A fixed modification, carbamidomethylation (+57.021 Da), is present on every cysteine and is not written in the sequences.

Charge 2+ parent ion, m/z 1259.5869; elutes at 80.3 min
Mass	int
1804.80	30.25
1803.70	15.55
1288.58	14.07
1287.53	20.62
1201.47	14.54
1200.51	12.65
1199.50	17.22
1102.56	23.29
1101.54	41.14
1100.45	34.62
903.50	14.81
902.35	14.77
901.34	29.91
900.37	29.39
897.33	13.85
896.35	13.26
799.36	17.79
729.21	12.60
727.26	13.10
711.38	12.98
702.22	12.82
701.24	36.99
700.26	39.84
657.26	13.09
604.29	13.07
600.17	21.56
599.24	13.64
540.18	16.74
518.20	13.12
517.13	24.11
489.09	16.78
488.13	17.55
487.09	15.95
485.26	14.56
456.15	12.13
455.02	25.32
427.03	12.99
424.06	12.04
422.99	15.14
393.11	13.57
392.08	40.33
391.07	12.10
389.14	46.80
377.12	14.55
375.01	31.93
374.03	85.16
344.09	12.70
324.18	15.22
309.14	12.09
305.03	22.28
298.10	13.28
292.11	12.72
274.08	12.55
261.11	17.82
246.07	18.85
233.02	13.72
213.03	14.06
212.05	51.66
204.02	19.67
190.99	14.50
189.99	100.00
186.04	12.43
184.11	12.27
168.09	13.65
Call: [Acetyl]-M[Oxidation]DSLPNPYQQSVSLTVCYMVK 99%
Chemical formula: C109H172N26O36S3 | Calculated mass: 2517.1590 Da | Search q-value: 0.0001 | Observed mass: 2517.159 Da | Residues whose order the peaks leave open: L4-S11, S13-L14, V20-K21
Ion assignments: 246.07 is y2, 377.12 is y3, 540.18 is y4, 700.26 is y5, 799.36 is y6, 900.37 is y7, 1100.45 is y9, 1199.50 is y10, 600.17 is y10(2+), 189.99 is b1, 305.03 is b2, 392.08 is b3, 374.03 is b3-H2O, 487.09 is b4-H2O, 488.13 is b4-NH3, 393.11 is b3 M+1, 1200.51 is y10 M+1

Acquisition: Protease used: trypsin. The spectra were recorded with HCD fragmentation. MS2 resolution: low (0.5 m/z tolerance).